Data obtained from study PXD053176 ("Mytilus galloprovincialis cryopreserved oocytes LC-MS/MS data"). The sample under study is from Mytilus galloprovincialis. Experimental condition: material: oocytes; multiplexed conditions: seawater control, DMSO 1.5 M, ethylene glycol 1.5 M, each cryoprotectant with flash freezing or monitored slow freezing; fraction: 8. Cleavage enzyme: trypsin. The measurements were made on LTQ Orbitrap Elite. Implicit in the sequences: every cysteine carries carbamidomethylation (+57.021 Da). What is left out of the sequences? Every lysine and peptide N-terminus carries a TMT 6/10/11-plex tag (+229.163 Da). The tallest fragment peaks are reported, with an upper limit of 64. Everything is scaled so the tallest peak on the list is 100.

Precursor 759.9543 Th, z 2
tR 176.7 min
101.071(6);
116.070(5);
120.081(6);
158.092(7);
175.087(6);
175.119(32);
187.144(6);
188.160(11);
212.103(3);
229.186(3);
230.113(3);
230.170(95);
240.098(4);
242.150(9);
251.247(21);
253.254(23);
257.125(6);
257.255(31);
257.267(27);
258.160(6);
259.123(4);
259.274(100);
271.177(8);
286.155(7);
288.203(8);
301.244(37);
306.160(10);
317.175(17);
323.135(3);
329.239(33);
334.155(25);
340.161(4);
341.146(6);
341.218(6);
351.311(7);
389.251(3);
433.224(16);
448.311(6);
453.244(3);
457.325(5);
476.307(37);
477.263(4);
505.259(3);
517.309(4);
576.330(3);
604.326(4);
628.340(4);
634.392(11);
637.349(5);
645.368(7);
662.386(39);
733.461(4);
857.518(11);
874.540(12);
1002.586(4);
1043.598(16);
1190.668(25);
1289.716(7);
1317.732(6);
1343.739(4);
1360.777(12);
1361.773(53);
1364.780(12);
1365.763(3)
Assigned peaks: imm(Q) 101.071, imm(F) 120.081, y1-NH3 158.092, y1 175.119, whole tag 230.170, y2-NH3 271.177, y2 288.203, a1 301.244, b1 329.239, internal VLQ 341.218, y3 389.251, internal FWV 433.224, a2 448.311, b2 476.307, y4 517.309, y5-NH3 628.340, a3 634.392, y5 645.368, b3 662.386, y7 857.518, b5 874.540, y8 1043.598, y9 1190.668
Call: VFWVLQQTLR (99%)
Precursor mass error: +1.3 ppm
Intensity explained: 47%
Bond coverage: 8 of 9
Order taken from the database: V4-L5